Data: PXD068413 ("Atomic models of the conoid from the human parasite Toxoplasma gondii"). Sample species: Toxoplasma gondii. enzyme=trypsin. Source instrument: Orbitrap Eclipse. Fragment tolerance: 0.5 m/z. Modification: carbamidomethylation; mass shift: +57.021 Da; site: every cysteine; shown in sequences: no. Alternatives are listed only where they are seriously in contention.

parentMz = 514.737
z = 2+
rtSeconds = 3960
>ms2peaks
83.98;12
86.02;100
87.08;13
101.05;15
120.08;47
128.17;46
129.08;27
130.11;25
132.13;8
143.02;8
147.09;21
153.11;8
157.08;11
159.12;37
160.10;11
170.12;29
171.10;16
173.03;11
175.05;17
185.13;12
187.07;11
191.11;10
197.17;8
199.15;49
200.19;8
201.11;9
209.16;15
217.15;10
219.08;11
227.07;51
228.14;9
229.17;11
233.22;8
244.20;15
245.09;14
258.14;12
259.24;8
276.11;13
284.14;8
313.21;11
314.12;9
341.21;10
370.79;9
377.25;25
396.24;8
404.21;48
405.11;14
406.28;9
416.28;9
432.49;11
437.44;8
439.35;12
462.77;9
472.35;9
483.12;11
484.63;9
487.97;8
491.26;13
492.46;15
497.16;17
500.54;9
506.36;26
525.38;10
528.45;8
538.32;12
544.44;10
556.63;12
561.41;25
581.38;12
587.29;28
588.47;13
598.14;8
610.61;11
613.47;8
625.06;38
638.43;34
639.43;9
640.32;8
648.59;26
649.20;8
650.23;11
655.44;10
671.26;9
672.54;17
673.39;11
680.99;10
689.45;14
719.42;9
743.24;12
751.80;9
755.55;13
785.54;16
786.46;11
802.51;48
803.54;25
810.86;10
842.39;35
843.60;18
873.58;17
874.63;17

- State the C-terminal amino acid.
  K, that is, lysine.

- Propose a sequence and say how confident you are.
  WGFFSPCK (firm)

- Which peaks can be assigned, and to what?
  y1 (147.09), y3 (404.21), y4 (491.26), y5 (638.43), y7 (842.39), b2 (244.20), b4 (538.32), immonium F (120.08), y3 M+1 (405.11), y5 M+1 (639.43)

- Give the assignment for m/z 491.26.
  The ion at m/z 491.26 is y4, corresponding to the last 4 residues (SPCK), charge 1+.

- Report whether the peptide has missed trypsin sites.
  None.

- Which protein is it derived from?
  Uncharacterized protein (TGME49_273050, S8GA19), residues 63 to 70.

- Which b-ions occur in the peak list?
  b2 and b4.